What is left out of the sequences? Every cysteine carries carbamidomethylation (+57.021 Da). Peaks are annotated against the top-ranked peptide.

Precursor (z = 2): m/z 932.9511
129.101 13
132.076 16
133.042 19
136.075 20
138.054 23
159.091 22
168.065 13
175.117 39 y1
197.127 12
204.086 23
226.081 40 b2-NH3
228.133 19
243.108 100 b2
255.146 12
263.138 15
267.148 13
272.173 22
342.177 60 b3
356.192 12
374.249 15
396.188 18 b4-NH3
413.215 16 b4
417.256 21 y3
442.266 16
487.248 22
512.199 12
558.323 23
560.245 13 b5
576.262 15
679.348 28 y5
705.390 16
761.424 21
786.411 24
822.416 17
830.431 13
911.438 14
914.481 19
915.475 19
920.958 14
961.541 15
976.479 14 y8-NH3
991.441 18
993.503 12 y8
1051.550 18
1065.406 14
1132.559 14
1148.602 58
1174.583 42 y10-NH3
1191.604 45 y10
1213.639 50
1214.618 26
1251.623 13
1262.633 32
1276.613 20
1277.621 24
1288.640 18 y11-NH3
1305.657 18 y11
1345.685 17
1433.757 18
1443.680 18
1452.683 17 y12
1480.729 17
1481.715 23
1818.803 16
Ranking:
1) NQVAM(ox)NPTNTVFDAK(carb)R: very likely, 85%
PTMs: oxidation on M5 and carbamylation on K15
Elemental formula: C77H125N25O27S
Precursor mass error: -1.1 ppm
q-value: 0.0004
Protein: Heat shock cognate 71 kDa protein (HSPA8, P11142)
Residues: 57-72
Organism: Homo sapiens
Precursor neutral mass: 1863.888 Da
Residues whose order the peaks leave open: N1-Q2, P7-T8, N9-V11, F12-D13, A14-K15

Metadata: Biological source: Homo sapiens. Experimental condition: material: saliva. The peptides come from proteins digested with trypsin. Fragmentation was carried out by HCD, with Q Exactive as the instrument.